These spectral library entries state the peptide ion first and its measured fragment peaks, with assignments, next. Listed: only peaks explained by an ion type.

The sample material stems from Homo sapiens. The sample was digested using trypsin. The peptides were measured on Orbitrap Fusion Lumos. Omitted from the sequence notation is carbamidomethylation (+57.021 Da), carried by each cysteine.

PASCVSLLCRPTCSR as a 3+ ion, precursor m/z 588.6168
133.043	1	C(cam) immonium
141.102	29	a2
169.097	24	b2
173.129	2	SL-CO internal
175.119	3	y1
201.123	1	SL internal
248.070	3	SC internal
256.129	8	b3
347.138	1	SCV internal
388.166	2	a4
398.149	2	b4-H2O
416.160	4	b4
468.710	2	y7^2
515.230	2	b5
525.253	2	y8^2
581.795	3	y9^2
582.613	12	p-H2O^3
620.282	6	y5
625.311	26	y10^2
674.845	16	y11^2
754.861	20	y12^2
759.358	1	y6-NH3
789.372	4	y13-H2O^2
798.377	100	y13^2
824.890	4	y14-H2O^2
833.895	67	y14^2
919.388	3	y7-NH3
1032.471	2	y8-NH3
1145.559	1	y9-NH3
1232.586	2	y10-NH3
P(correct): 0.99

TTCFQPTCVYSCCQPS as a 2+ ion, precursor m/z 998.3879
133.043	25	C(cam) immonium
136.076	7	Y immonium
185.092	3	b2-H2O
203.102	100	b2
248.070	5	SC internal
262.085	4	TC internal
280.111	7	CF-CO internal
289.096	19	CQ internal
308.106	8	CF internal
313.150	8	y3-H2O
321.068	7	CC internal
331.161	3	y3
345.122	11	b3-H2O
359.138	8	PTC internal
363.132	9	b3
408.100	4	SCC internal
436.165	15	CFQ internal
449.127	11	CCQ internal
458.206	11	PTCV internal
474.164	6	y4-NH3
482.205	3	a4
491.189	4	y4
492.190	5	b4-H2O
510.201	9	b4
536.158	11	SCCQ internal
537.214	4	TCFQ internal
620.249	7	b5-H2O
621.272	12	PTCVY internal
638.260	13	b5
708.302	7	PTCVYS internal
996.389	5	b8
1077.446	4	b9-H2O
1095.465	9	b9
1258.520	3	b10
1358.514	7	y11
P(correct): 0.99